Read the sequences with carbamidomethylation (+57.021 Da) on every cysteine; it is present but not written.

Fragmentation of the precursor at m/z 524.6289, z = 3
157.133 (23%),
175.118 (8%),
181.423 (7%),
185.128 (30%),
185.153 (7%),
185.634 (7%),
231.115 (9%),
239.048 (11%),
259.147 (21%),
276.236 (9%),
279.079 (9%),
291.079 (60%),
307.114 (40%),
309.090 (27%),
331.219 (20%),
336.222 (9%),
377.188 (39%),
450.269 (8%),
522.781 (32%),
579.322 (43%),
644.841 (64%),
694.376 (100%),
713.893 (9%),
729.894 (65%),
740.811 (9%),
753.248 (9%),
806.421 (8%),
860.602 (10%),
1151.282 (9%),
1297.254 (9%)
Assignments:
- 175.118: y1
- 331.219: y2
- 522.781: y8^2+
- 579.322: y9^2+
- 644.841: y10^2+
- 694.376: y11^2+
- 729.894: y12^2+
- 185.128: b2
- 157.133: a2
- 231.115: internal VM
Suggested sequence: LAVMLWGLELDRR [very strong]
Calculated monoisotopic mass: 1570.8654 Da
Explained intensity: 55%
Bonds covered: 7 of 12
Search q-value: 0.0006
Order not fixed by the main ion series: W6-D11

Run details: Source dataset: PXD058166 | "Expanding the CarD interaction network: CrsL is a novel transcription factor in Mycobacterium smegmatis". Species sampled: Mycolicibacterium smegmatis. Experimental condition: material: cells; genotype: ApeB-FLAG; treatment: anhydrotetracycline induction; dose: 10 ng/mL anhydrotetracycline; time: stationary phase (24 h); medium: Middlebrook 7H9 with 0.2% glycerol and 0.05% Tween 80; extract: anti-FLAG immunoprecipitation eluate. The peptides come from proteins digested with trypsin. Mass spectrometer Orbitrap Fusion Lumos, fragmentation HCD.